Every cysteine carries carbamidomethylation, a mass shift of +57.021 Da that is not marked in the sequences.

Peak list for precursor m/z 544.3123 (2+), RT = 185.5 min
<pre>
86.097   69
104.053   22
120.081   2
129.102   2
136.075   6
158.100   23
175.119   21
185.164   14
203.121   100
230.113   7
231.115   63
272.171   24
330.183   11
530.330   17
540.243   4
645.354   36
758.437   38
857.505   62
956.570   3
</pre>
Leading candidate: MVVIDILER, 0.50 or MVVLDILER, 0.50
Mass alone cannot separate the I and L versions.
Neutral mass: 1086.610 Da
Fragment annotation (first sequence):
203.121: a2
86.097: immonium L/I
231.115: b2
857.505: y7
758.437: y6
645.354: y5
104.053: immonium M
175.119: y1
530.330: y4
330.183: b3
956.570: y8

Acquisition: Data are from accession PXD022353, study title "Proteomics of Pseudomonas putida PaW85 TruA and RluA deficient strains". The sample derives from Pseudomonas putida KT2440. Sample details: strain: PaW85 (KT2440 isogenic); material: whole cells; genotype: wild type; medium: M9 glucose + casamino acids; time: mid-log phase. The enzyme used for digestion was trypsin. Acquisition instrument: LTQ Orbitrap XL.